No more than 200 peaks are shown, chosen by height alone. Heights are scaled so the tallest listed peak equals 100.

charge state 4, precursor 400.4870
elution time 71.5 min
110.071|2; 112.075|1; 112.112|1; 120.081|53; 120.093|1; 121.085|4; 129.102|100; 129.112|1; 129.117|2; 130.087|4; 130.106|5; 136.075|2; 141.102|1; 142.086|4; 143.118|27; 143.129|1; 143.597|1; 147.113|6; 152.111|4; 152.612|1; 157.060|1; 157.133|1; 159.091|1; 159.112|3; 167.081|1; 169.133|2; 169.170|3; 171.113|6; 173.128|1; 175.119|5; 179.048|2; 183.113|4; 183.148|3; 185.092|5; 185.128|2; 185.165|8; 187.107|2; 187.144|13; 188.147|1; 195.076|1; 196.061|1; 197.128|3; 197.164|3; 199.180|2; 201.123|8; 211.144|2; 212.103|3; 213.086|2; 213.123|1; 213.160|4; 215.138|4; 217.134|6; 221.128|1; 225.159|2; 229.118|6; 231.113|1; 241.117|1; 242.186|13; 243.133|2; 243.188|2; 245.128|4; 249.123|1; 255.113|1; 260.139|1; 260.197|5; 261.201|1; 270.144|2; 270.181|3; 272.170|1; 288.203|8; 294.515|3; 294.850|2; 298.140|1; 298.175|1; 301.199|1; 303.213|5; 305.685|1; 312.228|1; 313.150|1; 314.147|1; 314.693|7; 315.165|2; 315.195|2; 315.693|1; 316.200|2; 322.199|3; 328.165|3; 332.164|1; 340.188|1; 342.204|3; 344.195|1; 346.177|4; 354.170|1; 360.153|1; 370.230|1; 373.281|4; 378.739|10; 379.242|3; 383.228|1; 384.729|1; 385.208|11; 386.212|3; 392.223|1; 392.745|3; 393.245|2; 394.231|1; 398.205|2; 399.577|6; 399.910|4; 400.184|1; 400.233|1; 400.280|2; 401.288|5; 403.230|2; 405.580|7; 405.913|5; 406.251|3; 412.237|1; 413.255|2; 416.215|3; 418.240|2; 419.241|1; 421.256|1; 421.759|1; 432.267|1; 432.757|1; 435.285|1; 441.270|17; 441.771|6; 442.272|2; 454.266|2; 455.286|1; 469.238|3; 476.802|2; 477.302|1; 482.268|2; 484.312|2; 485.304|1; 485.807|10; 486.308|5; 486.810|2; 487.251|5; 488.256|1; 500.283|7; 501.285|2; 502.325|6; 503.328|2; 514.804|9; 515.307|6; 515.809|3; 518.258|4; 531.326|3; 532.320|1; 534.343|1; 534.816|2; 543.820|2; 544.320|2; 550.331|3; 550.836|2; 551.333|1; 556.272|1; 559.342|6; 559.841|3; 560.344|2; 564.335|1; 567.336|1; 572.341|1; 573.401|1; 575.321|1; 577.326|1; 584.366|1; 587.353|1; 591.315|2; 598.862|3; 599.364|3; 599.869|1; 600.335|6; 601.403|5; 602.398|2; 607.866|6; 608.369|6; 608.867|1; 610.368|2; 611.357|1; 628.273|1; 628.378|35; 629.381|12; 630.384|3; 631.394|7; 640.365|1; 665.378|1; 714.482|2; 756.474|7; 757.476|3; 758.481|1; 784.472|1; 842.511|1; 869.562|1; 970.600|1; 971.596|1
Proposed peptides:
* [Carbamidomethyl]-VLDPFTIKPLDRK | 0.70
* none of these | 0.30
Assignments: 120.081 (imm. F) | 121.085 (imm. F isotope) | 129.102 (a1) | 130.087 (y1-NH3) | 143.597 (y2-NH3++) | 147.113 (y1) | 152.111 (y2++) | 152.612 (y2++ isotope) | 183.148 (PL-CO internal) | 185.092 (DP-CO internal) | 187.144 (TI-CO internal) | 188.147 (TI-CO internal isotope) | 197.128 (TI-H2O internal) | 201.123 (LD-CO internal) | 211.144 (PL internal) | 213.086 (DP internal) | 215.138 (TI internal) | 217.134 (PF-CO internal) | 221.128 (FT-CO internal) | 229.118 (LD internal) | 231.113 (FT-H2O internal) | 242.186 (a2) | 243.188 (a2 isotope) | 245.128 (PF internal) | 249.123 (FT internal) | 270.181 (b2) | 303.213 (y2) | 305.685 (y5-H2O++) | 314.693 (y5++) | 315.195 (y5++ isotope) | 315.693 (y5++ 2nd isotope) | 328.165 (PFT-H2O internal) | 346.177 (PFT internal) | 360.153 (DPF internal) | 370.230 (y6-NH3++) | 378.739 (y6++) | 379.242 (y6++ isotope) | 385.208 (b3) | 386.212 (b3 isotope) | 400.233 (y3-H2O) | 405.580 (y10+++) | 405.913 (y10+++ isotope) | 406.251 (y10+++ 2nd isotope) | 418.240 (y3) | 419.241 (y3 isotope) | 435.285 (y7++) | 454.266 (KPLD internal) | 476.802 (y8-H2O++) | 477.302 (y8-H2O++ isotope) | 485.807 (y8++) | 486.308 (y8++ isotope) | 486.810 (y8++ 2nd isotope) | 531.326 (y4) | 550.331 (y9-H2O++) | 550.836 (y9-H2O++ isotope) | 551.333 (y9-H2O++ 2nd isotope) | 559.342 (y9++) | 559.841 (y9++ isotope) | 560.344 (y9++ 2nd isotope) | 587.353 (PFTIK internal) | 598.862 (y10-H2O++) | 599.364 (y10-H2O++ isotope) | 599.869 (y10-H2O++ 2nd isotope) | 607.866 (y10++) | 608.369 (y10++ isotope) | 608.867 (y10++ 2nd isotope) | 610.368 (y5-H2O) | 611.357 (y5-NH3) | 628.378 (y5) | 629.381 (y5 isotope) | 630.384 (y5 2nd isotope) | 665.378 (y11++) | 756.474 (y6) | 757.476 (y6 isotope) | 758.481 (y6 2nd isotope) | 869.562 (y7) | 970.600 (y8) | 971.596 (y8 isotope)

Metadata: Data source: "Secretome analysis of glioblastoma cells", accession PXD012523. The sample under study is from Homo sapiens. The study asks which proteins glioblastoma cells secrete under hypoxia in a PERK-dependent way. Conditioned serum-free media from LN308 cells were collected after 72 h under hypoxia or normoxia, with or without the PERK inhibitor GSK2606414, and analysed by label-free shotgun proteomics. Sample conditions: strain: LN308 glioblastoma cell line; material: conditioned medium (secretome); medium: serum-free DMEM; extract: ethanol-precipitated proteins, tryptic digest. Protein digestion was performed with trypsin. Precursors were fragmented using HCD; instrument: Q Exactive.